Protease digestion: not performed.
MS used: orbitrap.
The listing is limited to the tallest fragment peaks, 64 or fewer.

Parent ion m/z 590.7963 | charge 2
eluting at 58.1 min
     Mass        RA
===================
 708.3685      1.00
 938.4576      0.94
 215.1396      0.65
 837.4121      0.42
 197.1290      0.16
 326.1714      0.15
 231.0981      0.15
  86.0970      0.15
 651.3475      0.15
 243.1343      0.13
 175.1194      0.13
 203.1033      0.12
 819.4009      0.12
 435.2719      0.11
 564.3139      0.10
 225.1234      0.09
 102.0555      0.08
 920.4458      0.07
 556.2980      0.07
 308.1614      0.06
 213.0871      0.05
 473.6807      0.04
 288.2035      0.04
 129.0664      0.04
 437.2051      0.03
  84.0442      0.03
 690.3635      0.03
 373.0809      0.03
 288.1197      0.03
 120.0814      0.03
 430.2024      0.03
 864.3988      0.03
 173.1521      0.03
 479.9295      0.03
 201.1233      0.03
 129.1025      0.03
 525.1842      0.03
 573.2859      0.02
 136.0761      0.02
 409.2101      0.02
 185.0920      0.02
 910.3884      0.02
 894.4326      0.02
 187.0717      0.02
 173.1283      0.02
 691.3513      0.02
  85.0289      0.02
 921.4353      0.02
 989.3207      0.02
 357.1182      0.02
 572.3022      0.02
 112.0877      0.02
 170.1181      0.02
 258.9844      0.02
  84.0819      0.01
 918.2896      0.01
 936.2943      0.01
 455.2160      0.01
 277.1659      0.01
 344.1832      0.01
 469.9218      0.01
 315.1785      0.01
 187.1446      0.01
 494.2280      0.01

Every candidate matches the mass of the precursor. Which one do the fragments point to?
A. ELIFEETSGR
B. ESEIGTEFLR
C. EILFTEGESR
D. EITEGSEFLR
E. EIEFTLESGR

Pick D, EITEGSEFLR.

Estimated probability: 99%
Fragment matches: 84.0442 = imm. E-H2O, 86.0970 = imm. L/I, 102.0555 = a1, 112.0877 = imm. R-NH3, 120.0814 = imm. F, 175.1194 = y1, 187.0717 = internal EG, 203.1033 = internal TE-CO, 213.0871 = internal TE-H2O, 215.1396 = a2, 225.1234 = b2-H2O, 231.0981 = internal TE, 243.1343 = b2, 288.1197 = internal TEG, 288.2035 = y2, 344.1832 = b3, 435.2719 = y3, 455.2160 = b4-H2O, 564.3139 = y4, 651.3475 = y5, 690.3635 = y6-H2O, 708.3685 = y6, 819.4009 = y7-H2O, 837.4121 = y7, 920.4458 = y8-H2O, 921.4353 = y8-NH3, 938.4576 = y8